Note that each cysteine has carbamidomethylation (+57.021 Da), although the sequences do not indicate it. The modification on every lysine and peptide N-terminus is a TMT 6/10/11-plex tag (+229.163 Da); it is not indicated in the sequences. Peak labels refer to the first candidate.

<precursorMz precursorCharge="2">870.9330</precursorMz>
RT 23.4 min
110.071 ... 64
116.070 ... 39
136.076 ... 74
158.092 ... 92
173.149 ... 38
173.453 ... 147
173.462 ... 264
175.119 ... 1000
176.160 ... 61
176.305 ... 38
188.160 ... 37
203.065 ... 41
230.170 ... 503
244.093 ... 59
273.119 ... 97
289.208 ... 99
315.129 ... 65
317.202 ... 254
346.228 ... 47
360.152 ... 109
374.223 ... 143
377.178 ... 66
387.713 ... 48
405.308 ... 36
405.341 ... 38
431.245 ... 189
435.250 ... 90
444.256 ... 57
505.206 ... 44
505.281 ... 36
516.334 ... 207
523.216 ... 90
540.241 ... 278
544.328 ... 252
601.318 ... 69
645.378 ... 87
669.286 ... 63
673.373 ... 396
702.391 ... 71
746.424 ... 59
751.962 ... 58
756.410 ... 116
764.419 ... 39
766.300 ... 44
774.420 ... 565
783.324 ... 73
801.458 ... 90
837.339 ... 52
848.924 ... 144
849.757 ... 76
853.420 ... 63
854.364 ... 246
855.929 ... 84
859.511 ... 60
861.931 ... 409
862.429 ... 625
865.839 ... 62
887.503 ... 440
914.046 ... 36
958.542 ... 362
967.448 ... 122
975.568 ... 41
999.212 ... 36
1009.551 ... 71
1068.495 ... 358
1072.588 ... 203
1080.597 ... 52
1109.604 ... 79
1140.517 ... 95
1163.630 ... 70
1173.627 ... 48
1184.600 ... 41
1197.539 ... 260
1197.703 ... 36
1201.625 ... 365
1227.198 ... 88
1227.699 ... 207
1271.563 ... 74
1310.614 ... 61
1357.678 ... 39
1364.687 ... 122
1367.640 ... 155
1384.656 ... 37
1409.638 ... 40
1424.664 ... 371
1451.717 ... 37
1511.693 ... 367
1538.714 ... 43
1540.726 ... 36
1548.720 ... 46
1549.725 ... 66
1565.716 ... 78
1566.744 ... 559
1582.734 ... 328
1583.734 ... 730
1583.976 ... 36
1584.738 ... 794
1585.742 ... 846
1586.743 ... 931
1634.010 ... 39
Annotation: immonium Y 136.076 | y1-17 158.092 | y1 175.119 | internal SD 203.065 | intact tag 230.170 | internal NE 244.093 | y2-17 273.119 | a1 289.208 | internal ANE 315.129 | b1 317.202 | a2 346.228 | y3-17 360.152 | b2 374.223 | y3 377.178 | b3 431.245 | a4 516.334 | y4-17 523.216 | y4 540.241 | b4 544.328 | a5 645.378 | y5 669.286 | b5 673.373 | a6 746.424 | b6-18 756.410 | y6-17 766.300 | b6 774.420 | y6 783.324 | y7-17 837.339 | y7 854.364 | a7 859.511 | prec-18^2 861.931 | prec-18^2 13C 862.429 | b7 887.503 | b8 958.542 | y8 967.448 | y9 1068.495 | b9 1072.588 | a10 1173.627 | b10-17 1184.600 | y10 1197.539 | b10 1201.625 | y11 1310.614 | b11 1364.687 | y12 1367.640 | y13 1424.664 | b12 1451.717 | b13-17 1549.725 | b13 1566.744
Best hit: SGGIETIANEYSDR (0.99)
Modified residues: only the fixed ones
Calculated mass: 1739.8529 Da
Mass error: -0.8 ppm
Intensity explained: 59%
Backbone bonds with an ion: 13 of 13
Protein: Heat shock 70 kDa protein 4L (HSPA4L, O95757)
Location: 20-33
Neutral mass: 1739.851 Da

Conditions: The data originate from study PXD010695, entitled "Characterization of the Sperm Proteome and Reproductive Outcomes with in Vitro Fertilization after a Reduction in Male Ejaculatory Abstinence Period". The biological material was derived from Homo sapiens. Recorded for this sample: material: sperm from semen; clinical group: normal. Digestion protease: trypsin. Setup: Orbitrap Fusion, HCD.